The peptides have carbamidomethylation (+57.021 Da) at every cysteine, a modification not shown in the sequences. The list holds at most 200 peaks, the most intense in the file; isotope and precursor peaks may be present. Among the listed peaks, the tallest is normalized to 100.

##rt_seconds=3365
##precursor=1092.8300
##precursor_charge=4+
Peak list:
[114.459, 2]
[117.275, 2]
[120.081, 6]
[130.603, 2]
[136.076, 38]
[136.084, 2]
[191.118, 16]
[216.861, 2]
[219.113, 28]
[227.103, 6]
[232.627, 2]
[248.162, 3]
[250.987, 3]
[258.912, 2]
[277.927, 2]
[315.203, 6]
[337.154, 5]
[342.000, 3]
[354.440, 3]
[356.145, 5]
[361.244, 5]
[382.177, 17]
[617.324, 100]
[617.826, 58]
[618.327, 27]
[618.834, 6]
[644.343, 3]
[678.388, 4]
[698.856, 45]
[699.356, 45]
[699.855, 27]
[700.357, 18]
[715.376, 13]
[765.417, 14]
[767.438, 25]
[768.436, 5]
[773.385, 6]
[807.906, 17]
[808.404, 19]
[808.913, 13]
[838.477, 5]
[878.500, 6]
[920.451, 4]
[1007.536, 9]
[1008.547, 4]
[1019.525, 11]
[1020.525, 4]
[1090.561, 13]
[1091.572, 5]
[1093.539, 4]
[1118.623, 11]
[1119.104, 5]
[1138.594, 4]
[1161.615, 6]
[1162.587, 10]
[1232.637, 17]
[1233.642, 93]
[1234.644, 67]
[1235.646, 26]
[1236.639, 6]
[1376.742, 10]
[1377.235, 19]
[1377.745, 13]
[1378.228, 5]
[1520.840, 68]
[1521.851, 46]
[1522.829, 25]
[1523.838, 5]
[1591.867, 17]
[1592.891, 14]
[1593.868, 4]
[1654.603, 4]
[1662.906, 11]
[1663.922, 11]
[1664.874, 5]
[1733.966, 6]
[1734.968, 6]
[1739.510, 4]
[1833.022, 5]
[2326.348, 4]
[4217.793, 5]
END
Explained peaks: 120.08 imm F, 136.08 imm Y, 191.12 AF-CO internal, 219.11 AF internal, 227.10 PE internal, 248.16 y2, 356.15 PEE internal, 361.24 y3, 382.18 AFY internal, 617.32 y11++, 617.83 y11++ M+1, 618.33 y11++ M+2, 618.83 y11++ M+3, 678.39 y6, 698.86 y12++, 699.36 y12++ M+1, 699.86 y12++ M+2, 700.36 y12++ M+3, 765.42 y7, 807.91 y14++, 808.40 y14++ M+1, 808.91 y14++ M+2, 878.50 y8, 1007.54 y9, 1008.55 y9 M+1, 1233.64 y11, 1234.64 y11 M+1, 1235.65 y11 M+2, 1236.64 y11 M+3, 1664.87 y30++
Possible identities:
#1 [Acetyl]-LWPFQVINEGGKPKVLVSYKGENKAFYPEEISSMVLTK (strong)
PTMs: acetylation on the N-terminus
Chemical formula: C204H315N47O57S
Theoretical neutral mass: 4367.2916 Da
Intensity explained: 61%
Bonds covered: 10 of 37
Source protein: Heat shock 70 kDa protein 1-like (HSPA1L, P34931)
Position in protein: 91-128
Protein's organism: Homo sapiens
Neutral mass: 4367.291 Da

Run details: The sample was sourced from Homo sapiens. Digest: trypsin. Fragmentation type: HCD.